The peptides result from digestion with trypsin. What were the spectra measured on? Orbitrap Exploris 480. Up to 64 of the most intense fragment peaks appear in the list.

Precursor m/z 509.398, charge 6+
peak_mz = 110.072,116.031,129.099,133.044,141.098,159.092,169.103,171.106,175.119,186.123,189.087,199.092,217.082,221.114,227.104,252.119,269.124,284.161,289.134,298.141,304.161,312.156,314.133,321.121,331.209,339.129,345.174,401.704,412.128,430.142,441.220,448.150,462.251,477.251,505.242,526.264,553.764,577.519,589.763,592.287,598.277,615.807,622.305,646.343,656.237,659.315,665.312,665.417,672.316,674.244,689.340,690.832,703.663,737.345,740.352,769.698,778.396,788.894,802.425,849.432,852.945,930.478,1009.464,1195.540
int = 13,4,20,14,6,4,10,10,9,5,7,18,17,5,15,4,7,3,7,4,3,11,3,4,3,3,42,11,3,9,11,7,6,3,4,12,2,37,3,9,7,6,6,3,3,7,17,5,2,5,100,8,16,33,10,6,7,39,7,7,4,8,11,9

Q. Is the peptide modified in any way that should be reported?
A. Yes, list carbamidomethylation on C4, carbamidomethylation on C12, carbamidomethylation on K16 and carbamidomethylation on C18.

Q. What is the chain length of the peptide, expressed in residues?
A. A total of 25 residues.

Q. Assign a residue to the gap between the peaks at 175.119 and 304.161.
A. Taking the difference yields 129.042, in agreement with glutamate (E), residue mass 129.043.

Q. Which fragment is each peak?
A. y1 +R = 175.119, y2 +E = 304.161, y3 +H = 441.220, y3++ = 221.114, y5 +SH = 665.312, y6 +L = 778.396, y7 +A = 849.432, y8 +C[Carbamidomethyl] = 1009.464, y9 +W = 1195.540, y9++ = 598.277, y10++ +K[Carbamidomethyl] = 690.832, y12++ +PV = 788.894, y12+++ = 526.264, y13++ +K = 852.945, y14+++ +C[Carbamidomethyl] = 622.305, y16+++ +DE = 703.663, y17+++ +T = 737.345, y18+++ +P = 769.698, b4 = 448.150, b6 +PE = 674.244, y9-NH3++ = 589.763, b4-H2O = 430.142, b6-H2O = 656.237, internal-PEA = 298.141, internal-PTD = 314.133, H immonium = 110.072, C(cam) immonium = 133.044, W immonium = 159.092

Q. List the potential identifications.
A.
1. EGTC[Carbamidomethyl]PEAPTDEC[Carbamidomethyl]KPVK[Carbamidomethyl]WC[Carbamidomethyl]ALSHHER (confidence 90%)

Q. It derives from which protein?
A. Serotransferrin (TF, P02787), residues 347 to 371.

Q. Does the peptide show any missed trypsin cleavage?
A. No.

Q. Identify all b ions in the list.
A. b4 and b6.

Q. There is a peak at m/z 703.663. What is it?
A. Assignment for m/z 703.663: y16+++, i.e. the last 16 residues (DECKPVKWCALSHHER), charge 3+.